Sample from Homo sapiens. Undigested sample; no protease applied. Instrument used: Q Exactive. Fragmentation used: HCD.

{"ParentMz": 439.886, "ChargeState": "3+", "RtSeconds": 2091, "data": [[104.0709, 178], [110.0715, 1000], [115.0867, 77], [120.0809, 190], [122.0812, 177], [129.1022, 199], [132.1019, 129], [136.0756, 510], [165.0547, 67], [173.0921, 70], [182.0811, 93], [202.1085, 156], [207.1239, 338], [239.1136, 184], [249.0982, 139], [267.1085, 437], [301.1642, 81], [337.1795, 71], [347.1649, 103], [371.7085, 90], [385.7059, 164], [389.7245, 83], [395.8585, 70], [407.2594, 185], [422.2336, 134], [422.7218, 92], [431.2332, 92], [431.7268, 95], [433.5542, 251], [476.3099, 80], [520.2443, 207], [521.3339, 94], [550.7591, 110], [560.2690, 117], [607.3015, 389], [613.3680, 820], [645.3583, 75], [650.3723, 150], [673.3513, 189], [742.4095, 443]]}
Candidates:
* HERHLHNDFL [99%]
Mods: none
Molecular formula: C58H84N20O16
Monoisotopic mass: 1316.6374 Da
Matched intensity: 34%
Cleavages seen: 5 of 9
From protein: Probable ATP-dependent RNA helicase DHX34 (DHX34, Q14147)
Position in protein: 282-291
Taxon: Homo sapiens
Residues the ladder does not order: H1-E2, R3-H4, H6-D8
Assignments: 110.0715: H immonium, 267.1085: b2, 520.2443: b8^2, 120.0809: F immonium, 673.3513: b5, 239.1136: a2, 249.0982: b2-18, 132.1019: y1, 560.2690: b4, 645.3583: a5, 337.1795: b5^2